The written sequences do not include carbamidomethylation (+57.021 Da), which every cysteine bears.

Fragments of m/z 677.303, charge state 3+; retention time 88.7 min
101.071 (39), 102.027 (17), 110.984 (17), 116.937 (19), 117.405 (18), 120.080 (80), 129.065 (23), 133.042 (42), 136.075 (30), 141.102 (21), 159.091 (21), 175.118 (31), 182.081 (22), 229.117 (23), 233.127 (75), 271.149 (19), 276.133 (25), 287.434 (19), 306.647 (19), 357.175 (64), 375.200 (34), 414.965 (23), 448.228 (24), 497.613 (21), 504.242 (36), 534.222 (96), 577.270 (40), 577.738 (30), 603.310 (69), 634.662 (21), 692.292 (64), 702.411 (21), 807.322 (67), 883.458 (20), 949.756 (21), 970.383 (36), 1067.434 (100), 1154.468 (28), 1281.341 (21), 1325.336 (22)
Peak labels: 101.071 imm. Q | 120.080 imm. F | 133.042 imm. C(cam) | 136.075 imm. Y | 159.091 imm. W | 175.118 y_1 | 229.117 b_2 | 276.133 int QF | 357.175 b_3 | 375.200 int QFV | 448.228 y_3 | 504.242 b_4 | 534.222 y_8^2 | 577.270 y_4 | 577.738 y_9^2 | 603.310 b_5 | 692.292 y_5 | 807.322 y_6 | 970.383 y_7 | 1067.434 y_8 | 1154.468 y_9
Proposed peptide: VEQFVICSPYDDESWR, 0.99
Modified residues: only the fixed ones
Monoisotopic mass: 2028.8887 Da
Share of listed intensity explained: 69%
Cleavages seen: 12 of 15
Source protein: serine--tRNA ligase (bma-sars-1, A0A0K0J7L3)
Residues whose order the peaks leave open: V1-E2, I6-C7, S14-W15

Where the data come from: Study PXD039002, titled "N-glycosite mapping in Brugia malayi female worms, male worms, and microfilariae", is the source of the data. Species sampled: Brugia malayi. The study maps N-linked glycosylation sites across the proteome of the filarial parasite Brugia malayi at three host stages: adult female worms, adult male worms and microfilariae. Tryptic peptides were deglycosylated with PNGase F in 18O water, either without enrichment (total) or after Fbs1-GYR enrichment of N-glycopeptides. Each stage sample was a pooled lysate analysed in technical triplicate. Sample conditions: material: whole worms; time: adult female; treatment: PNGase F deglycosylation in 18O water; extract: total tryptic peptides (no enrichment). Digestion enzyme: trypsin. For these measurements the instrument was Q Exactive and fragmentation was done by HCD.